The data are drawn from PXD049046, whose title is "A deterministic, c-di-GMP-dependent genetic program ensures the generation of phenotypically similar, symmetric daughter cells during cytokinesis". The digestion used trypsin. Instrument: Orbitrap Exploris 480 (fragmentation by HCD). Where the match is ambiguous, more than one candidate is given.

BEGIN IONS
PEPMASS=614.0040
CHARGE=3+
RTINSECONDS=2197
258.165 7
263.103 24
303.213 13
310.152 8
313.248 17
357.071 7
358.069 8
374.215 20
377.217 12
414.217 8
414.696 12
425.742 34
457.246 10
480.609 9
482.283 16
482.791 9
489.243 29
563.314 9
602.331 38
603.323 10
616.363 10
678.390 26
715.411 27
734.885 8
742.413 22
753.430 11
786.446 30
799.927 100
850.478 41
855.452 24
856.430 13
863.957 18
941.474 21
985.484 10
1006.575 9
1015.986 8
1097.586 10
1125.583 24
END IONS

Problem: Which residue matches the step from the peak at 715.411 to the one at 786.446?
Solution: The spacing of 71.035 matches alanine (A), whose residue mass is 71.037.

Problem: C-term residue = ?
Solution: Residue: arginine (R).

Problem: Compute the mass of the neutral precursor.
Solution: Computed: 1838.990 Da. Method: (m/z − 1.00728) × 3.

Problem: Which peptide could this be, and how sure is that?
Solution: LQDEGRELLALLDQAR
Estimated confidence: 99%

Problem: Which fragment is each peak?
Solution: 374.215: y3+ | 414.696: b7++ | 489.243: y4+ | 602.331: y5+ | 715.411: y6+ | 742.413: y13++ | 786.446: y7+ | 799.927: y14++ | 855.452: y15-NH3++ | 863.957: y15++ | 941.474: b8+ | 1125.583: b10+

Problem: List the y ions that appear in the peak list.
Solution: y3, y4, y5, y6, y7, y13, y14 and y15.